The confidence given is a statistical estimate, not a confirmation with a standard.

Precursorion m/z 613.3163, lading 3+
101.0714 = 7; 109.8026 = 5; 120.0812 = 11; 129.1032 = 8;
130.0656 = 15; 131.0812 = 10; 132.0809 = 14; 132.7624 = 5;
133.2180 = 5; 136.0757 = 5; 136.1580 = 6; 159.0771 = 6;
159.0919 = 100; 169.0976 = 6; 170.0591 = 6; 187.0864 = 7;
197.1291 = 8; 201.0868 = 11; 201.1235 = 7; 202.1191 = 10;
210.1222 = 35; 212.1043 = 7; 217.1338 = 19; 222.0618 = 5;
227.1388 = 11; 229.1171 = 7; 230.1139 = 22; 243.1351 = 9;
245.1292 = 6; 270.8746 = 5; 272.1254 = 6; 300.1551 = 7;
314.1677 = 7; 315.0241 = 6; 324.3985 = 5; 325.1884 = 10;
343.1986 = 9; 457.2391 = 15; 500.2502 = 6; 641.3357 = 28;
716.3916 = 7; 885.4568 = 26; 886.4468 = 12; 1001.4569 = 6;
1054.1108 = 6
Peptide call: (+57.02)-TALNPAAAWPFPTGNRP [40%] or other [60%]
Ion assignments:
m/z 120.0812: imm. F
m/z 131.0812: a1
m/z 159.0771: b1
m/z 159.0919: imm. W
m/z 169.0976: int(PA)
m/z 202.1191: a2
m/z 212.1043: b2-H2O
m/z 217.1338: int(PF-CO)
m/z 230.1139: b2
m/z 245.1292: int(PF)
m/z 325.1884: b3-H2O
m/z 343.1986: b3
m/z 457.2391: b4
m/z 500.2502: int(PFPTG)
m/z 641.3357: y6
m/z 885.4568: y8

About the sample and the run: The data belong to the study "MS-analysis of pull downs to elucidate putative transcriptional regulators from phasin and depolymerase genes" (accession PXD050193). Species sampled: Cupriavidus necator H16. Recorded for this sample: strain: Re2058/pCB113 (derived from H16); material: promoter pull-down eluate from crude protein extract; medium: mineral salts medium with canola oil and urea; treatment: promoter DNA pull-down. Protein digestion was performed with trypsin. The peptides were measured on Q Exactive HF. Where isotope peaks gave a fragment's charge, it was converted to its singly charged m/z.